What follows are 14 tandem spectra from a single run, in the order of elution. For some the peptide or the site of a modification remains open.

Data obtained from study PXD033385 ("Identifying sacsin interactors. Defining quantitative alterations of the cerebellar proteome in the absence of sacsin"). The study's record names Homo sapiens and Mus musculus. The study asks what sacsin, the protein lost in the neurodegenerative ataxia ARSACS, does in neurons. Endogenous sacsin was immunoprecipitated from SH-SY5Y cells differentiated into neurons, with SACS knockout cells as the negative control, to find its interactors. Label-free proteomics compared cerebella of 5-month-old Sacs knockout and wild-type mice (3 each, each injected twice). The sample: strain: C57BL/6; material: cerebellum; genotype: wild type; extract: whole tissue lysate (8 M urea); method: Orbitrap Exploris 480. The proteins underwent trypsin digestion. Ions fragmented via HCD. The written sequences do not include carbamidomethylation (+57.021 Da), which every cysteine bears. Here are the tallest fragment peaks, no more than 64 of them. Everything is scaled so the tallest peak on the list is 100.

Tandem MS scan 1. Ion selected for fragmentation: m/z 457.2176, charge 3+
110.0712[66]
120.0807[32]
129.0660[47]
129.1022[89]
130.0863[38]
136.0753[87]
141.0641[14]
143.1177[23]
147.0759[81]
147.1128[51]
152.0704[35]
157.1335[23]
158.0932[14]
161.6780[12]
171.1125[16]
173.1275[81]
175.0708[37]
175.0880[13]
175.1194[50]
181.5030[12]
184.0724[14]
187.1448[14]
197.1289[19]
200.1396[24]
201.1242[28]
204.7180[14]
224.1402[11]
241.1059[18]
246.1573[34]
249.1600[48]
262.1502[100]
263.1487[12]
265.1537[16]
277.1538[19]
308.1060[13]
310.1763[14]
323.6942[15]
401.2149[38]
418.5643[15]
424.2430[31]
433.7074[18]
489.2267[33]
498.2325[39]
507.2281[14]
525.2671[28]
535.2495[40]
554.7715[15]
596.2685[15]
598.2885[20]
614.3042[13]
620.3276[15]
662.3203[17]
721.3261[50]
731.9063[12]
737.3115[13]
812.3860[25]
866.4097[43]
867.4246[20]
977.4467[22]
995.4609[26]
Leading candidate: SSSLEGFHSQYK
P(correct): 99%
Other candidates: none
Modified residues: none
Calculated monoisotopic mass: 1368.6310 Da
Mass error: -0.0 ppm
Share of listed intensity explained: 42%
Fragment matches:
y1 147.1128
y2 310.1763
y4 525.2671
y5 662.3203
y7 866.4097
y7^2 433.7074
y8 995.4609
y8^2 498.2325
y9^2 554.7715
y10^2 598.2885
b2 175.0708
y1-H2O 129.1022
y1-NH3 130.0863
y8-H2O 977.4467
y8-H2O^2 489.2267
a2 147.0759
imm. H 110.0712
imm. F 120.0807
imm. Y 136.0753

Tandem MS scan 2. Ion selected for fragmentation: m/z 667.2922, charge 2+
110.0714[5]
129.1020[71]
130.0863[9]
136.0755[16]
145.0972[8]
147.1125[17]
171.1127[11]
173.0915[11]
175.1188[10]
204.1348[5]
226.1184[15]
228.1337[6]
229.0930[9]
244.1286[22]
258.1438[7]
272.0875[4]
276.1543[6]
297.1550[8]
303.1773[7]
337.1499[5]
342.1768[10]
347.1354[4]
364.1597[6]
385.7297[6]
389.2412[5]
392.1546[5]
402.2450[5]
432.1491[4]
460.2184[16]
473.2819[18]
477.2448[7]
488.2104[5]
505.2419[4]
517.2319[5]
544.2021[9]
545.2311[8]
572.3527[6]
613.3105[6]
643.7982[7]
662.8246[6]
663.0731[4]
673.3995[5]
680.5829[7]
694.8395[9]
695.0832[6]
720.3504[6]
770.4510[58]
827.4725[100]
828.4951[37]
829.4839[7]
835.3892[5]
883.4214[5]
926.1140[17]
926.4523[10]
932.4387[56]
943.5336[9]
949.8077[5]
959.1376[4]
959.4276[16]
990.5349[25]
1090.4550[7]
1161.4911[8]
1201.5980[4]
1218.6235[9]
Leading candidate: TAAMMSSADSFSK
P(correct): 90%
Other candidates: none
Modified residues: none
Calculated monoisotopic mass: 1332.5690 Da
Mass error: +0.6 ppm
Share of listed intensity explained: 21%
Fragment matches:
y1 147.1125
y10 1090.4550
y11 1161.4911
b2 173.0915
b3 244.1286
y1-H2O 129.1020
y1-NH3 130.0863
b3-H2O 226.1184
a2 145.0972

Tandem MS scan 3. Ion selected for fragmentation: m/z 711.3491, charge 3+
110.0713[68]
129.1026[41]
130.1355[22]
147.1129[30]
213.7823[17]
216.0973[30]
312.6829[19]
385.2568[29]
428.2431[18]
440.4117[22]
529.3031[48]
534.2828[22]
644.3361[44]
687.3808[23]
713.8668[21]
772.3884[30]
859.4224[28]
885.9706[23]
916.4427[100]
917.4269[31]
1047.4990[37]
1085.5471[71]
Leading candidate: LQRLPSSSSEMGSQDGSPLR
P(correct): 90%
Other candidates: none
Modified residues: none
Calculated monoisotopic mass: 2131.0328 Da
Mass error: -3.4 ppm
Share of listed intensity explained: 57%
Fragment matches:
y3 385.2568
y5 529.3031
y6 644.3361
y7 772.3884
y8 859.4224
y9 916.4427
y10 1047.4990
b10 1085.5471
b10-H2O^2 534.2828
int(SQ) 216.0973

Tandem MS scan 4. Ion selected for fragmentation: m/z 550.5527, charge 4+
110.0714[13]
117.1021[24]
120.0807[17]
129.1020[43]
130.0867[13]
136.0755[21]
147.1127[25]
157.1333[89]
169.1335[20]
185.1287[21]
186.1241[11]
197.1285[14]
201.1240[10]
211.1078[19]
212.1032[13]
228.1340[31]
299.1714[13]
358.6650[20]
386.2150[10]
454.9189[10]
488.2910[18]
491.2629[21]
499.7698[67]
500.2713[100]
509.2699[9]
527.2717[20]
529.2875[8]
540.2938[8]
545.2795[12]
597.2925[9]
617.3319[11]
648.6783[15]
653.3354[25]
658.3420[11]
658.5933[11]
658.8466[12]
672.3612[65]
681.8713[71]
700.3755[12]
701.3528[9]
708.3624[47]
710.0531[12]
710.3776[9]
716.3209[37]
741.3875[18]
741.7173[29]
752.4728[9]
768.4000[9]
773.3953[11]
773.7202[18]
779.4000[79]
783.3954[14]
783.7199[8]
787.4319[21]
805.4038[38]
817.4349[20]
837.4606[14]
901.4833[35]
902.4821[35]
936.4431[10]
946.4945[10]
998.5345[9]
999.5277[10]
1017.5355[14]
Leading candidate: ALAVNPRDPPRWSVLAGHSR
P(correct): 90%
Other candidates: none
Modified residues: none
Calculated monoisotopic mass: 2198.1821 Da
Mass error: -0.2 ppm
Share of listed intensity explained: 25%
Fragment matches:
y5 527.2717
y12^2 681.8713
y12^3 454.9189
y14^2 817.4349
y17^3 648.6783
y18^3 672.3612
y19^3 710.0531
b2 185.1287
b8 837.4606
y18-NH3^2 999.5277
a2 157.1333
int(RWSV) 529.2875
imm. H 110.0714
Probably mixed in: VPNGIEPMLK (2+, m/z 549.30): y1 147.1127, b2 197.1285, y4 488.2910, y5 617.3319, y8 901.4833, y9 998.5345

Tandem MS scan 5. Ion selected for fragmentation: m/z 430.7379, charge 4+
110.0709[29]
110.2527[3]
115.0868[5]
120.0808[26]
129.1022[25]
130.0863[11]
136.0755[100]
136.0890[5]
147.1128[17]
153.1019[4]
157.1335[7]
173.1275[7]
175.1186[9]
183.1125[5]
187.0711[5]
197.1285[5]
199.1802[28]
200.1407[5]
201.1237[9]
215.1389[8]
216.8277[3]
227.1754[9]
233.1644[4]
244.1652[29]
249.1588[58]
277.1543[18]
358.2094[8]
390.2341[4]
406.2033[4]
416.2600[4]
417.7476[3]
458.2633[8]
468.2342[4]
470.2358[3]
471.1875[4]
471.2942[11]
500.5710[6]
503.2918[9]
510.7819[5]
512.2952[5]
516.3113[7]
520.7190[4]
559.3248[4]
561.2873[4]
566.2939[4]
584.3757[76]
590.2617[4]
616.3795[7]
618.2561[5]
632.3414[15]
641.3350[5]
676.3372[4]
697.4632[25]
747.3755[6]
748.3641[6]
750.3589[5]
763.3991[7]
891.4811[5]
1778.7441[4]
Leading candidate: KISEIEDAAFLAREK
P(correct): 90%
Other candidates: none
Modified residues: none
Calculated monoisotopic mass: 1718.9203 Da
Mass error: +1.3 ppm
Share of listed intensity explained: 17%
Fragment matches:
y1 147.1128
y4 503.2918
y5 616.3795
y7^2 417.7476
y9^2 510.7819
b4 458.2633
y1-H2O 129.1022
y1-NH3 130.0863
y10-H2O^2 566.2939
b9-H2O^2 470.2358
imm. F 120.0808

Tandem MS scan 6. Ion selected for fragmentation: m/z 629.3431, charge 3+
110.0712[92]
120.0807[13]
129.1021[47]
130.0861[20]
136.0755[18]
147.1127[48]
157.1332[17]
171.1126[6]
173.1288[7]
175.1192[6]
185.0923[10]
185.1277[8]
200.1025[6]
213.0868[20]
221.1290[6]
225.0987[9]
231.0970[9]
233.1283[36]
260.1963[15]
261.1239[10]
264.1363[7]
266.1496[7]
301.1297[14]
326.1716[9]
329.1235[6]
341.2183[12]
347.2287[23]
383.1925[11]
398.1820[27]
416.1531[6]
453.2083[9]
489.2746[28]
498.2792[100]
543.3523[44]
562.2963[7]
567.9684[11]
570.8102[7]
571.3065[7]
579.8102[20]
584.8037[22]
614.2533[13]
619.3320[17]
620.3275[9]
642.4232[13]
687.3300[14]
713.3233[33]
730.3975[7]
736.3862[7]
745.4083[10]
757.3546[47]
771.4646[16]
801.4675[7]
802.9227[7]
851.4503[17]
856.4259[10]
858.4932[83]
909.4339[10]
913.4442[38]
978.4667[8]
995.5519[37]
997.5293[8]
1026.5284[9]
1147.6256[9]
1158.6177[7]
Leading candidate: ALPDTQITSYAATLHRK
P(correct): 90%
Other candidates: none
Modified residues: none
Calculated monoisotopic mass: 1885.0058 Da
Mass error: +0.9 ppm
Share of listed intensity explained: 26%
Fragment matches:
y1 147.1127
y10 1147.6256
y13^2 745.4083
y14^2 802.9227
y15^2 851.4503
y15^3 567.9684
b2 185.1277
y1-H2O 129.1021
y1-NH3 130.0861
a2 157.1332
int(LPD) 326.1716
imm. H 110.0712
imm. Y 136.0755

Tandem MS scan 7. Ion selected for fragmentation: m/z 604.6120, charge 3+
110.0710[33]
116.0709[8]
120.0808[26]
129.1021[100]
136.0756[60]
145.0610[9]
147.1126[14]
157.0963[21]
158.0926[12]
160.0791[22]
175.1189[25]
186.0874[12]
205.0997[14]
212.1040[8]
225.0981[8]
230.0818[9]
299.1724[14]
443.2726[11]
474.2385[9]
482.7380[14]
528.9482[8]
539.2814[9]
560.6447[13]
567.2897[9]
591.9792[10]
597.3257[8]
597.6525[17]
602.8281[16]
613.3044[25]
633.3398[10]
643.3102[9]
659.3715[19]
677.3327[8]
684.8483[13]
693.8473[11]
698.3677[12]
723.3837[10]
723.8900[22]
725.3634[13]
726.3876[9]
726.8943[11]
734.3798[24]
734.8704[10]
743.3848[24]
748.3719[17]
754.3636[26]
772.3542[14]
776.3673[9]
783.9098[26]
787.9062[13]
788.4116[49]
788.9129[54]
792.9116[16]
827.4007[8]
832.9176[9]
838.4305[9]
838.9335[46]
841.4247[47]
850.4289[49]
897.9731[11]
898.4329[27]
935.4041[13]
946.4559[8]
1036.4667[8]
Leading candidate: VRENNYTYEFDFSK
P(correct): 90%
Other candidates: none
Modified residues: none
Calculated monoisotopic mass: 1810.8162 Da
Mass error: -1.1 ppm
Share of listed intensity explained: 24%
Fragment matches:
y1 147.1126
y5 643.3102
y6 772.3542
y7 935.4041
y8 1036.4667
b5 613.3044
b6 776.3673
y1-H2O 129.1021
b2-NH3^2 120.0808
a6 748.3719
imm. Y 136.0756

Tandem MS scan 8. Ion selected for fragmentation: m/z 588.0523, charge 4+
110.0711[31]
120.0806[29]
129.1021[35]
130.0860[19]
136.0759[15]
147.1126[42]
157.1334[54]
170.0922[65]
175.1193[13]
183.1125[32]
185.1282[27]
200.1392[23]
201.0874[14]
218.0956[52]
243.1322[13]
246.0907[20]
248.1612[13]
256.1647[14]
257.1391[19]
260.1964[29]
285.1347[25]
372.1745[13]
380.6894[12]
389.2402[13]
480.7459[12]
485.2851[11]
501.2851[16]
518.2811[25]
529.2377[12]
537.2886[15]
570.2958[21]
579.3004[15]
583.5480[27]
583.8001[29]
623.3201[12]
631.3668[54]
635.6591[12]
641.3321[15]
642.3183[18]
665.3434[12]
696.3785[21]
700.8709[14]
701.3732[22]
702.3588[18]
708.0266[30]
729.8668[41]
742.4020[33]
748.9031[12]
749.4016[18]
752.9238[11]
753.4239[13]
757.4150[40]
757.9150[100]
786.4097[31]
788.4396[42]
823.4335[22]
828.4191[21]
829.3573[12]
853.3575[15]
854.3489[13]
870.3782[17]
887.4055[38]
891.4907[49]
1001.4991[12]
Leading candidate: QVAEVNHLEQQLEEANSVRR
P(correct): 90%
Other candidates: none
Modified residues: none
Calculated monoisotopic mass: 2348.1833 Da
Mass error: -1.4 ppm
Share of listed intensity explained: 25%
Fragment matches:
y1 175.1193
y5 631.3668
y8^2 480.7459
y9^2 537.2886
y11^2 665.3434
y12^2 729.8668
y13^2 786.4097
y14^3 570.2958
y18^3 708.0266
b6 641.3321
b6-H2O 623.3201
b7-H2O^2 380.6894
a2 200.1392
precursor-H2O^4 583.5480
precursor-NH3^4 583.8001
int(LEE) 372.1745
imm. H 110.0711

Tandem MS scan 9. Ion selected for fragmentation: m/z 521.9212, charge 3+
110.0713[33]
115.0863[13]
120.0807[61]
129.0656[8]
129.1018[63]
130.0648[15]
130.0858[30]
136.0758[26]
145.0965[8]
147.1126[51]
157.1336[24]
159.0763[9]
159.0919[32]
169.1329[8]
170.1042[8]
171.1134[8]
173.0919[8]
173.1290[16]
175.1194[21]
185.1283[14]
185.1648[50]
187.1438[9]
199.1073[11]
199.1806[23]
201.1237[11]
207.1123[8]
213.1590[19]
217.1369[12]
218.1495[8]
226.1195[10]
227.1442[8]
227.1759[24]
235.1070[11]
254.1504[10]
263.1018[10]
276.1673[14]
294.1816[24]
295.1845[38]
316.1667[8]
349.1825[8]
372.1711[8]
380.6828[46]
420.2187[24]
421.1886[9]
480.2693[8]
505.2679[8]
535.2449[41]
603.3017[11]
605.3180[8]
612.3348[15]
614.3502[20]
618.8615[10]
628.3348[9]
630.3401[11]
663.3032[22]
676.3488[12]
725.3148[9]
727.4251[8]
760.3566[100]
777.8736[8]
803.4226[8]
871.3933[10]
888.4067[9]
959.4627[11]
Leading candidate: LASFWAQPQDASSR
P(correct): 99%
Other candidates: none
Modified residues: none
Calculated monoisotopic mass: 1562.7478 Da
Mass error: -3.8 ppm
Share of listed intensity explained: 39%
Fragment matches:
y1 175.1194
y3 349.1825
y4 420.2187
y5 535.2449
y6 663.3032
y7 760.3566
y7^2 380.6828
y8 888.4067
y9 959.4627
b2 185.1283
b5 605.3180
b6 676.3488
y7-NH3^2 372.1711
y8-NH3 871.3933
b3-H2O 254.1504
a2 157.1336
int(SFW) 421.1886
imm. F 120.0807
imm. W 159.0919

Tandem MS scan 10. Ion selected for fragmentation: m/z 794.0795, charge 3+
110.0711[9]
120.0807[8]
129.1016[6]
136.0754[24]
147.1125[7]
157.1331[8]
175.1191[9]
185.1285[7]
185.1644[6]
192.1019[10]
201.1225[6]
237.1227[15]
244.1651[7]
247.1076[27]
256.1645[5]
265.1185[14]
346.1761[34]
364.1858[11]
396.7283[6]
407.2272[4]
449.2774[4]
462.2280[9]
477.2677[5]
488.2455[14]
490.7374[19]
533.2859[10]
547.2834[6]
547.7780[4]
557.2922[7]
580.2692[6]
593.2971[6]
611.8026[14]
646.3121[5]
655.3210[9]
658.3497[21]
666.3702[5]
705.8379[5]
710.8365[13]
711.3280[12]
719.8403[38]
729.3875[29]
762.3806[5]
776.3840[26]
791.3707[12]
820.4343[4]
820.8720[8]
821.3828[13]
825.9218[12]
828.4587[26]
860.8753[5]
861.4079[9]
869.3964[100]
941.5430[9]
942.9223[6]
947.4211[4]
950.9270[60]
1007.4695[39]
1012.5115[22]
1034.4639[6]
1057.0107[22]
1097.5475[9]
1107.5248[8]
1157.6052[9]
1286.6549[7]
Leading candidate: ALATPGHTQGHLVYLLDGEPYK
P(correct): 90%
Other candidates: none
Modified residues: none
Calculated monoisotopic mass: 2379.2223 Da
Mass error: -2.4 ppm
Share of listed intensity explained: 11%
Fragment matches:
y1 147.1125
y3 407.2272
y9 1097.5475
y18^2 1012.5115
b2 185.1285
b3 256.1645
y1-H2O 129.1016
a2 157.1331
imm. H 110.0711
imm. Y 136.0754

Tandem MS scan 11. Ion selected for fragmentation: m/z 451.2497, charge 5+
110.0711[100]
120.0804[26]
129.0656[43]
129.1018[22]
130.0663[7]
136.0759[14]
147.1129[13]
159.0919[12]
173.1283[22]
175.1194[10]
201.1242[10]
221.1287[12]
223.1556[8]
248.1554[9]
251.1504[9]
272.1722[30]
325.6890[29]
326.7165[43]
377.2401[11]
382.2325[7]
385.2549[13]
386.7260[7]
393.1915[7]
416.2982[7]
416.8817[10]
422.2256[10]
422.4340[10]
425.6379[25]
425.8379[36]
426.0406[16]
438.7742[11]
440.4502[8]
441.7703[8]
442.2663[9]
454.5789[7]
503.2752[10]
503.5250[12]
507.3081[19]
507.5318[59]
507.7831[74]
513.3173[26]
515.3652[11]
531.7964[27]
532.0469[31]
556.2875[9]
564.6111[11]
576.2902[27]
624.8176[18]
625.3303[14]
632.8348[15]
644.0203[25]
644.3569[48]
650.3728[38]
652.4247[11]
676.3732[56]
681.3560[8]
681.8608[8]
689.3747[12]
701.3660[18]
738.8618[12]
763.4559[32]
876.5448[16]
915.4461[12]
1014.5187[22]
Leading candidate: GAPPGYRPSAWVHLLHQLPR
P(correct): 99%
Other candidates: none
Modified residues: none
Calculated monoisotopic mass: 2251.2127 Da
Mass error: -0.2 ppm
Share of listed intensity explained: 47%
Fragment matches:
y1 175.1194
y2 272.1722
y3 385.2549
y4 513.3173
y5 650.3728
y5^2 325.6890
y6 763.4559
y6^2 382.2325
y7 876.5448
y7^2 438.7742
y8^2 507.3081
y16^3 644.0203
y17^3 676.3732
y18^5 425.6379
b2 129.0656
b7-H2O 681.3560
imm. H 110.0711
imm. Y 136.0759
imm. W 159.0919
y18^5+i 425.8379
y18^5+2i 426.0406
y16^3+i 644.3569

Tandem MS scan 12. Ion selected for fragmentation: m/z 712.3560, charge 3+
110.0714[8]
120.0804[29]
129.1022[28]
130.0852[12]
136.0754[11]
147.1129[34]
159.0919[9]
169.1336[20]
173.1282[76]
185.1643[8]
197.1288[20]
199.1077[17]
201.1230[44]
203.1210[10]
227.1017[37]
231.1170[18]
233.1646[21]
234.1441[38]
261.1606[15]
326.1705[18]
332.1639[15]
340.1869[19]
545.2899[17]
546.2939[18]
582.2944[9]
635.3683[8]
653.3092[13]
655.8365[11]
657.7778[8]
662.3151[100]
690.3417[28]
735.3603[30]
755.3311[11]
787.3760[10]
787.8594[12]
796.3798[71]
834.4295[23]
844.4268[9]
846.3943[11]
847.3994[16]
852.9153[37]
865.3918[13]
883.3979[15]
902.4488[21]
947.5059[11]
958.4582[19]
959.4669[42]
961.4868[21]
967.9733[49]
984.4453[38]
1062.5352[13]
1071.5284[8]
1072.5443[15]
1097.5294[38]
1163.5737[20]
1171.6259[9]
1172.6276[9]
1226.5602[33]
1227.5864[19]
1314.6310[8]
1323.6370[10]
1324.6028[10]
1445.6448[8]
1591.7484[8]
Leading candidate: TVMVIPDDRMNEIMETLK
P(correct): 90%
Other candidates: none
Modified residues: none
Calculated monoisotopic mass: 2134.0472 Da
Mass error: -0.5 ppm
Share of listed intensity explained: 37%
Fragment matches:
y1 147.1129
y11^2 690.3417
y13 1591.7484
y13^2 796.3798
y14^2 852.9153
y15^2 902.4488
y16^2 967.9733
b2 201.1230
b3 332.1639
y1-H2O 129.1022
y1-NH3 130.0852
y13-H2O^2 787.3760
y13-NH3^2 787.8594
y16-NH3^2 959.4669
a2 173.1282
int(IPD) 326.1705

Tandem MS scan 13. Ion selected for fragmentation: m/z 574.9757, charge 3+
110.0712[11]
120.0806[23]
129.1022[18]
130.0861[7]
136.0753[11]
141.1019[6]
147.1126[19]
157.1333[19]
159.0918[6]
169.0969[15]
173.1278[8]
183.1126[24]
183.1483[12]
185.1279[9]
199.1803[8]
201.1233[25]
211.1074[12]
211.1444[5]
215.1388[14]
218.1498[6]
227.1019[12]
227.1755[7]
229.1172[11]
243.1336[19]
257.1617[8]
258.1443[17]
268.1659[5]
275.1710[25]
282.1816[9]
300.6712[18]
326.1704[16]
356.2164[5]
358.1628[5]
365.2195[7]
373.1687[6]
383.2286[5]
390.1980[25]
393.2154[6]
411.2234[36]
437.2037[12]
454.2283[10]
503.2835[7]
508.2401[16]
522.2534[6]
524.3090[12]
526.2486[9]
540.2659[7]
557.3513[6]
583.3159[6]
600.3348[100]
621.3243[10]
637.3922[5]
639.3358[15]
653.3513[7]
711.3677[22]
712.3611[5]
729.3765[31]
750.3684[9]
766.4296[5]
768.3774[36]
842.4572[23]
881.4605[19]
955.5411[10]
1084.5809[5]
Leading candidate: EVEPALELLEPIDQK
P(correct): 99%
Other candidates: none
Modified residues: none
Calculated monoisotopic mass: 1721.9087 Da
Mass error: -2.0 ppm
Share of listed intensity explained: 83%
Fragment matches:
y1 147.1126
y2 275.1710
y3 390.1980
y4 503.2835
y5 600.3348
y5^2 300.6712
y6 729.3765
y7 842.4572
y8 955.5411
y9 1084.5809
b2 229.1172
b3 358.1628
b5 526.2486
b6 639.3358
b7 768.3774
b8 881.4605
y1-H2O 129.1022
y1-NH3 130.0861
y2-H2O 257.1617
y2-NH3 258.1443
y3-NH3 373.1687
y5-NH3 583.3159
y6-H2O 711.3677
b2-H2O 211.1074
b4-H2O 437.2037
b5-H2O 508.2401
b6-H2O 621.3243
b7-H2O 750.3684
a2 201.1233
int(PA-CO) 141.1019
int(AL-CO) 157.1333
int(PA) 169.0969
int(PI-CO) 183.1483
int(AL) 185.1279
int(LL-CO) 199.1803
int(PI) 211.1444
int(LE-CO) 215.1388
int(EP) 227.1019
int(LL) 227.1755
int(LE) 243.1336
int(PAL) 282.1816
int(VEP) 326.1704
int(LEL) 356.2164
int(EPAL) 411.2234
int(PIDQ) 454.2283
int(PALEL) 524.3090
int(PALELL) 637.3922

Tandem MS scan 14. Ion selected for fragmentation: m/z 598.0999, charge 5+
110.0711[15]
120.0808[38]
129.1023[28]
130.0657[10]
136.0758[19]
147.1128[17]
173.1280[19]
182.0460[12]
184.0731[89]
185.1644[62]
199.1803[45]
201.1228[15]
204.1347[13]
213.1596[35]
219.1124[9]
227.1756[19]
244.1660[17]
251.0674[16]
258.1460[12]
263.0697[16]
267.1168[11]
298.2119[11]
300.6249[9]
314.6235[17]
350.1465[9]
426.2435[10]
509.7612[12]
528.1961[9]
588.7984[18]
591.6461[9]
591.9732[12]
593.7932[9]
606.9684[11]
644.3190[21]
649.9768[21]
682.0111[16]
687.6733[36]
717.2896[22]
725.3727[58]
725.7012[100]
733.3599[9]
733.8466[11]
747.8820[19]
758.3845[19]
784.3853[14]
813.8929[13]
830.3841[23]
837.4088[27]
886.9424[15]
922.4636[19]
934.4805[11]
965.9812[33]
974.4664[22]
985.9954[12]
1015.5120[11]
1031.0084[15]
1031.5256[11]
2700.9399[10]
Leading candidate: DM(ox)ANPTALLLSAVMM(ox)LRHMGLFDHAAK
P(correct): 35%
Other candidates: DM(ox)ANPTALLLSAVMMLRHM(ox)GLFDHAAK (30%); DM(ox)ANPTALLLSAVM(ox)MLRHMGLFDHAAK (25%)
The peaks do not settle the modification site.
Fragment matches for the leading candidate:
y1 147.1128
y4 426.2435
y14^2 837.4088
y15^2 886.9424
y16^2 922.4636
y17^2 965.9812
y17^3 644.3190
y18^3 682.0111
b2 263.0697
b7 717.2896
b8 830.3841
y1-H2O 129.1023
y2-NH3 201.1228
int(SAV) 258.1460
int(ALL) 298.2119
imm. H 110.0711
imm. F 120.0808